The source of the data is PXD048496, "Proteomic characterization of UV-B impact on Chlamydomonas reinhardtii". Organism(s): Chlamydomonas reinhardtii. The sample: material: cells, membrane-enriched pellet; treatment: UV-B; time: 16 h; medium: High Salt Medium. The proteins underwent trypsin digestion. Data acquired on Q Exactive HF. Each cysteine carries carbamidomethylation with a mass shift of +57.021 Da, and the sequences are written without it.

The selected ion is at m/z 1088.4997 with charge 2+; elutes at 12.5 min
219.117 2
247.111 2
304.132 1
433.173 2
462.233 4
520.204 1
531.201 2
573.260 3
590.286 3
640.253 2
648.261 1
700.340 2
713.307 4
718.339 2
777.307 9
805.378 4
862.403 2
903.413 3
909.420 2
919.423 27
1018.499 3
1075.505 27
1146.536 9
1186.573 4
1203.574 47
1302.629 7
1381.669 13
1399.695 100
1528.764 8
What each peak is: [(462.233, "y5+"), (590.286, "y6+ +Q"), (718.339, "y7+ +Q"), (805.378, "y8+ +S"), (862.403, "y9+ +G"), (919.423, "y10+ +G"), (1018.499, "y11+ +V"), (1075.505, "y12+ +G"), (1146.536, "y13+ +A"), (1203.574, "y14+ +G"), (1302.629, "y15+ +V"), (1399.695, "y16+ +P"), (700.340, "y16++"), (1528.764, "y17+ +E"), (247.111, "b2+ +M(ox)V"), (304.132, "b3+ +G"), (433.173, "b4+ +E"), (520.204, "b5+ +S"), (648.261, "b6+ +Q"), (777.307, "b7+ +E"), (573.260, "y6-NH3+"), (1381.669, "y16-H2O+"), (713.307, "b7-CH4SO+"), (219.117, "a2+")]
Sequences that fit:
* M(ox)VGESQEPVGAGVGGSQQGGSNK	99%
Modifications: oxidation on M1
Formula: C86H142N28O36S
Calculated monoisotopic mass: 2174.9862 Da
Error: -0.6 ppm
Backbone bonds with an ion: 17 of 22
Measured neutral mass: 2174.985 Da
Order taken from the database: M1-V2, G19-K23